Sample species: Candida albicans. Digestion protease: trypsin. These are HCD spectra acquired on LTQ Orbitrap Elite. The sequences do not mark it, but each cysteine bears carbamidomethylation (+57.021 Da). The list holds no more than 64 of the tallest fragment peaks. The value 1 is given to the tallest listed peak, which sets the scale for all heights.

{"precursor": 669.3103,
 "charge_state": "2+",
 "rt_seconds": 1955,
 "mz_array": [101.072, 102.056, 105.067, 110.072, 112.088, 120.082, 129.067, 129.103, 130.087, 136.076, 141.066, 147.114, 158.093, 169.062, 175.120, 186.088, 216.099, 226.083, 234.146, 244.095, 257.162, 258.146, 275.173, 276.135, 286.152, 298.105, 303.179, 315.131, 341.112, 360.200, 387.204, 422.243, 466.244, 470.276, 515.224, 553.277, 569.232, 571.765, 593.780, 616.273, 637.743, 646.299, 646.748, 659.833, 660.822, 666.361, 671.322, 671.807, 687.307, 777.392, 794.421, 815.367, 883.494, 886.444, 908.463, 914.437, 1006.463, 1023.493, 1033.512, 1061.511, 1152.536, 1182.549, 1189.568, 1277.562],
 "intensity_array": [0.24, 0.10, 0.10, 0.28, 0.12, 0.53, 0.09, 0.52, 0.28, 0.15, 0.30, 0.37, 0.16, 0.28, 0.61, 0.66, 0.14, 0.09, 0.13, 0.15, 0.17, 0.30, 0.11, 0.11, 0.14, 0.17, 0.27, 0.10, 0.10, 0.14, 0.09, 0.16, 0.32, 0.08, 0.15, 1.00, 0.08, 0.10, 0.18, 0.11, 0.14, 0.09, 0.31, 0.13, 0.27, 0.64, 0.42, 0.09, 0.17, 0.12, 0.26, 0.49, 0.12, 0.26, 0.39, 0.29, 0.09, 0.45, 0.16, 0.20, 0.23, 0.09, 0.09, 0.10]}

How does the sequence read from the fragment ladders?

The precursor's neutral mass is 1336.606 Da, given m/z 669.3103 and charge 2+.

Start at 19.018 (water plus a proton) and follow the y series from the C-terminus:
y1 175.120: +156.102 = R
y2 303.179: +128.059 = Q
y3 466.244: +163.065 = Y
y4 553.277: +87.033 = S
y5 666.361: +113.084 = L/I
y6 794.421: +128.060 = Q
y7 908.463: +114.042 = N
y8 1023.493: +115.030 = D
y9 1152.536: +129.043 = E
MH+ minus the last y ion: 185.08 = a mass that would fit A + N, or G + Q

For the b series, read from the N-terminus and start from a proton (1.007):
b2 186.088: +185.081 = a mass that would fit A + N, or G + Q
b3 315.131: +129.043 = E

That gives [185.081 Da]EDNQLSYQR; these steps do not settle the rest. I and L are not distinguished.

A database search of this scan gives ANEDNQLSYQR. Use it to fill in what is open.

AN accounts for the 185.081 gap (calc. 185.080).
Whole peptide: calculated 1336.601 Da, measured 1336.606.

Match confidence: secure
Fragment annotation: {"y1+": 175.120, "y2+": 303.179, "y3+": 466.244, "y4+": 553.277, "y5+": 666.361, "y6+": 794.421, "y7+": 908.463, "y8+": 1023.493, "y9+": 1152.536, "b2+": 186.088, "b3+": 315.131, "y2-NH3+": 286.152, "y6-NH3+": 777.392, "y8-NH3+": 1006.463, "b2-NH3+": 169.062, "b3-NH3+": 298.105, "a2+": 158.093, "int NE-CO": 216.099, "int NE-H2O": 226.083, "int NE": 244.095, "imm Q": 101.072, "imm E": 102.056, "imm R-NH3": 112.088, "imm Y": 136.076}